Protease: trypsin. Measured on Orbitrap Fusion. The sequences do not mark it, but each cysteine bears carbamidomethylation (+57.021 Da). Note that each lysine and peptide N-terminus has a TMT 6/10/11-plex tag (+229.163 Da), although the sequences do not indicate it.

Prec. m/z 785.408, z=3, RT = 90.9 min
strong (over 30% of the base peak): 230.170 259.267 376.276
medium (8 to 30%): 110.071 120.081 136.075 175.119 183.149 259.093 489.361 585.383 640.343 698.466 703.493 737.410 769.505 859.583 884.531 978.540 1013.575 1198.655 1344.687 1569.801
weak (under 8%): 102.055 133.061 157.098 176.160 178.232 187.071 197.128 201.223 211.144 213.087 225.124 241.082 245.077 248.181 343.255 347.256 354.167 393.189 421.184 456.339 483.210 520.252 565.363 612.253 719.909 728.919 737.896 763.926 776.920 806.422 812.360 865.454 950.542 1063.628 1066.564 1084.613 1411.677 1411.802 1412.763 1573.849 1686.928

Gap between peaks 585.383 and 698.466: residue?
The spacing of 113.083 matches leucine or isoleucine (L/I), whose residue mass is 113.084.

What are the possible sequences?
ILELADEANIPADHVYEVN
Chance of being right: 99%

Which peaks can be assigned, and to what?
immonium E 102.055; immonium H 110.071; y1 133.061; immonium Y 136.075; intact tag 230.170; b1 343.255; b2 456.339; b3 585.383; b4 698.466; b5 769.505; b6 884.531; b7 1013.575; b8 1084.613; b9 1198.655

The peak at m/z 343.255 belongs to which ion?
The peak at m/z 343.255 is b1: the first residue (I), charge 1+.